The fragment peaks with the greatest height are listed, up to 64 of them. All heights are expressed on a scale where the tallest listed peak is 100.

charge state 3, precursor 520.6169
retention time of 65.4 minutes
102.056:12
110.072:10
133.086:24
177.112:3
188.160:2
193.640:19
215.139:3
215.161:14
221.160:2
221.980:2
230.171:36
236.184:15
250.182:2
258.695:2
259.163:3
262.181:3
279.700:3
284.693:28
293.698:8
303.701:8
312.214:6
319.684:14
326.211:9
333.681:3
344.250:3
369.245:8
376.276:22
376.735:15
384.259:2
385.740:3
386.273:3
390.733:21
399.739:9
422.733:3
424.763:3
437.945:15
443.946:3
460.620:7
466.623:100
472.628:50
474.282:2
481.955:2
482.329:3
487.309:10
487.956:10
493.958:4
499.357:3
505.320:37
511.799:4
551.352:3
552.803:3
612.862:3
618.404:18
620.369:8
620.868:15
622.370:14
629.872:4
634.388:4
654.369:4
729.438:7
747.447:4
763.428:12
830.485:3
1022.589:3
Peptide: [TMT6plex]-RLS[Phospho]M[Oxidation]EIEK[TMT6plex]
P(correct): 0.99
Also possible: -
Modified residues: a TMT 6/10/11-plex tag on the N-terminus, phosphorylation on S3, oxidation on M4 and a TMT 6/10/11-plex tag on K8 | Chemical formula: C58[13C]8H117N14[15N]2O22PS | Calculated monoisotopic mass: 1558.8196 Da | Explained intensity: 33% | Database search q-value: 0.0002 | Protein: Merlin (Nf2, P46662) | Location: 516-523 | Observed mass: 1558.829 Da | Stretches of unproven order: none
Labelled peaks: y2 = 505.320, tag ion = 230.171, b3-H3PO4(2+) = 284.693, y1 = 376.276, b1(2+) = 193.640, y3 = 618.404, imm E = 102.056, parent-H3PO4(3+) = 487.956, y2-H2O = 487.309, y4-H2O = 729.438, y4 = 747.447, b5-H3PO4(2+) = 422.733, b2 = 499.357, b2-NH3 = 482.329, b3(2+) = 333.681, y5-CH4SO = 830.485, b1 = 386.273, b2(2+) = 250.182

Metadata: The specimen is from Mus musculus. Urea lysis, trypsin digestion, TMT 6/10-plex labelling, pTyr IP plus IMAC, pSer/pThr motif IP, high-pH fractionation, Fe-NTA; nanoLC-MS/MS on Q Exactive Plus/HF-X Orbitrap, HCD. Sample conditions: method: TMT labelled, phosphopeptide enrichment, LC-MS/MS. The enzyme used for digestion was trypsin. Fragmentation used: HCD.